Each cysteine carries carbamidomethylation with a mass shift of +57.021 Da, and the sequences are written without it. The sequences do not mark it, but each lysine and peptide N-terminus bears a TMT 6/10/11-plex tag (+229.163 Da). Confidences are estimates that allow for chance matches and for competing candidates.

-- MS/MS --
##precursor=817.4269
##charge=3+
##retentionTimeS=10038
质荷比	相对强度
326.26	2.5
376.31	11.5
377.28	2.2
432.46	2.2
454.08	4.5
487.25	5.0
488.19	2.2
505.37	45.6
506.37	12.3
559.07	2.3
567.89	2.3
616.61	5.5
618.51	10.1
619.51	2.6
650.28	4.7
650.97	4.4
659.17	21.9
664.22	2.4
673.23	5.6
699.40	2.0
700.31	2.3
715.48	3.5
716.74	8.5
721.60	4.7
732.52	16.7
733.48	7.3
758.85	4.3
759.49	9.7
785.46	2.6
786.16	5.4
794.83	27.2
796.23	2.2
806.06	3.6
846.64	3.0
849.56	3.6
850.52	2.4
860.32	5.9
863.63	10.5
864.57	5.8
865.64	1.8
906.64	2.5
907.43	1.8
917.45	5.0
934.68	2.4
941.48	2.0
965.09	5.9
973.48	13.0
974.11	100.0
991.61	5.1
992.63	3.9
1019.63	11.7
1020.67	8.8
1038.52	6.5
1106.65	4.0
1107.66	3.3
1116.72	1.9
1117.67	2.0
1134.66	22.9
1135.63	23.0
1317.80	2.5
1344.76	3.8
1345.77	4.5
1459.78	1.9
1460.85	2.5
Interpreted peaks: y1 = 376.31 | y3 = 618.51 | y4 = 732.52 | y5 = 863.63 | y5(2+) = 432.46 | y6 = 934.68 | y7 = 991.61 | y8 = 1106.65 | y10(2+) = 659.17 | y11(2+) = 716.74 | b5 = 849.56 | b6 = 906.64 | b7 = 1019.63 | b8 = 1134.66 | b9(2+) = 616.61 | b10 = 1344.76 | b11 = 1459.78 | b12(2+) = 758.85 | b13(2+) = 794.83 | y4-NH3 = 715.48 | b8-NH3 = 1117.67 | b13-H2O(2+) = 785.46 | y2 or b2 = 505.37 | y16(2+) or b16(2+) = 973.48 | y1 isotope = 377.28 | y3 isotope = 619.51 | y4 isotope = 733.48 | b5 isotope = 850.52 | y5 isotope = 864.57 | y7 isotope = 992.63 | b7 isotope = 1020.67 | y8 isotope = 1107.66
Match: QFSEQGLDPIDGAMNIEK, confident
Mods: only the fixed ones | Monoisotopic mass: 2449.2565 Da | Precursor error: +1.0 ppm | Intensity explained: 53% | Bonds covered: 12 of 17 | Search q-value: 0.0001 | Protein match: Double-stranded RNA-binding protein Staufen homolog 2 (STAU2, Q9NUL3) | Protein positions: 518-535 | Precursor neutral mass: 2449.259 Da | Residues the ladder does not order: Q1-Q5, I16-E17

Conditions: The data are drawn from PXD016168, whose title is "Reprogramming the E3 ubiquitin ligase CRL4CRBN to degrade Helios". Source organism: Homo sapiens. Conditions of this sample: run type: fraction series; strain: Jurkat; material: cells; health: T-cell acute lymphoblastic leukemia cell line; time: 4 hours; tmt channels: vehicle (DMSO) x3, ALV1 1 µM, ALV2 1 µM; fraction: 21. Peptides were generated by digestion with trypsin. The instrument in this experiment was Orbitrap Fusion Lumos; ions were fragmented by CID. Fragments were measured at unit resolution, so match them within 0.5 m/z.